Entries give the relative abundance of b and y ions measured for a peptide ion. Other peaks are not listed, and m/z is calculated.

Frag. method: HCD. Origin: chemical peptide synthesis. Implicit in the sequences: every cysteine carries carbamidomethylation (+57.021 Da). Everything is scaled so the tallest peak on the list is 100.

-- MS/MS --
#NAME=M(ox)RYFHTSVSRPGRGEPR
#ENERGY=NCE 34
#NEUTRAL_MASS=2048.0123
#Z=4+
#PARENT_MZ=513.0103
|Peak m/z|I(rel)|Ion|
|-----|-----|-----|
|175.119|18|y1|
|272.172|100|y2|
|370.876|2|y10^3|
|376.171|18|b5^2|
|384.709|4|y7^2|
|399.886|4|y11^3|
|426.695|8|b6^2|
|433.569|13|y12^3|
|458.236|6|y4|
|467.207|3|b3|
|470.211|2|b7^2|
|479.255|14|y13^3|
|506.276|5|y9^2|
|528.278|5|y14^3|
|531.269|4|b13^3|
|550.276|9|b14^3|
|555.810|8|y10^2|
|582.633|15|y15^3|
|593.290|38|b15^3|
|599.326|24|y11^2|
|614.276|13|b4|
|649.850|25|y12^2|
|751.334|4|b5|

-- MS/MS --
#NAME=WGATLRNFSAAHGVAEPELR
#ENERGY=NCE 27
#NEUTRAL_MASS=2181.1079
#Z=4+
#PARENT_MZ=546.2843
|Peak m/z|I(rel)|Ion|
|-----|-----|-----|
|175.119|2|y1|
|244.108|4|b2|
|257.653|5|y4^2|
|288.203|14|y2|
|315.145|2|b3|
|417.246|1|y3|
|457.230|3|b13^3|
|504.267|7|y9^2|
|514.298|19|y4|
|575.304|2|y11^2|
|589.648|3|y16^3|
|618.820|3|y12^2|
|623.331|10|y17^3|
|643.341|7|y5|
|647.010|21|y18^3|
|656.831|2|b12^2|
|666.017|100|y19^3|
|685.342|7|b13^2|
|714.378|22|y6|
|749.376|2|y14^2|
|770.394|4|b15^2|
|813.446|5|y7|
|870.468|13|y8|

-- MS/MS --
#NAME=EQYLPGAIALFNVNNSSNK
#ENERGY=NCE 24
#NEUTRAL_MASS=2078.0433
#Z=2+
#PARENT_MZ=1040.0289
|Peak m/z|I(rel)|Ion|
|-----|-----|-----|
|147.113|1|y1|
|258.108|22|b2|
|261.156|2|y2|
|348.188|2|y3|
|421.172|54|b3|
|435.220|2|y4|
|534.256|17|b4|
|549.263|2|y5|
|631.309|1|b5|
|663.306|9|y6|
|688.330|1|b6|
|759.367|8|b7|
|762.374|4|y7|
|773.405|49|y15^2|
|829.947|12|y16^2|
|872.451|7|b8|
|876.417|12|y8|
|911.478|2|y17^2|
|943.488|5|b9|
|1023.485|18|y9|
|1056.572|3|b10|
|1136.569|13|y10|
|1203.641|2|b11|
|1207.607|25|y11|
|1320.691|13|y12|
|1391.728|3|y13|
|1416.752|1|b13|
|1448.749|6|y14|
|1530.795|1|b14|
|1545.802|100|y15|
|1644.838|1|b15|
|1658.886|5|y16|
|1821.949|2|y17|

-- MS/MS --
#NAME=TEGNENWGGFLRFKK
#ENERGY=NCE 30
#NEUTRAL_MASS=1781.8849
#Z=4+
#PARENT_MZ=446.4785
|Peak m/z|I(rel)|Ion|
|-----|-----|-----|
|147.113|42|y1|
|231.098|35|b2|
|275.208|3|y2|
|402.162|5|b4|
|422.276|4|y3|
|448.279|35|y7^2|
|476.790|100|y8^2|
|531.205|10|b5|
|569.830|25|y9^2|
|645.247|4|b6|
|691.461|5|y5|
|952.573|11|y8|